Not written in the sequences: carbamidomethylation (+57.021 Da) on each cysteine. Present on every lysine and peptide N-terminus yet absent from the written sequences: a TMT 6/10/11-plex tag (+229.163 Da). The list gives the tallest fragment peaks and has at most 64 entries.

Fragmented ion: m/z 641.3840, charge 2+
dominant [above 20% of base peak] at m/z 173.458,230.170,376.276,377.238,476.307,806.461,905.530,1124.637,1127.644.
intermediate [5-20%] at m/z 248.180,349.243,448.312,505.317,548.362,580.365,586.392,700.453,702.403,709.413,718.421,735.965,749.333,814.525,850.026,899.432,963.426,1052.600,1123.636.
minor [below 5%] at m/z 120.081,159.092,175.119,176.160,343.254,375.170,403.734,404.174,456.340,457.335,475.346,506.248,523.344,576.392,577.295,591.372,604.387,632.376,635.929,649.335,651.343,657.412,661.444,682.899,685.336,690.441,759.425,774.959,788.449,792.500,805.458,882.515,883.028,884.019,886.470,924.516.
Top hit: FVPEGFK (secure, 99%)
Mods: only the fixed ones; Calculated monoisotopic mass: 1280.7535 Da; Mass error: -0.0 ppm; Source protein: [F-actin]-monooxygenase MICAL1 (MICAL1, Q8TDZ2); Protein's organism: Homo sapiens; Precursor neutral mass: 1280.753 Da; Residues the ladder does not order: none
Peaks accounted for: {"immonium F": 120.081, "tag ion": 230.170, "a1": 349.243, "y1": 376.276, "b1": 377.238, "y5(2+)": 403.734, "a2": 448.312, "b2": 476.307, "y2": 523.344, "y3": 580.365, "p-18(2+)": 632.376, "b4": 702.403, "y4": 709.413, "b5": 759.425, "y5-18": 788.449, "y5": 806.461, "y6": 905.530}

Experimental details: The specimen is from Homo sapiens. Recorded for this sample: material: sperm from semen; clinical group: normal. The peptides come from proteins digested with trypsin. Recorded with HCD fragmentation (instrument: Orbitrap Fusion).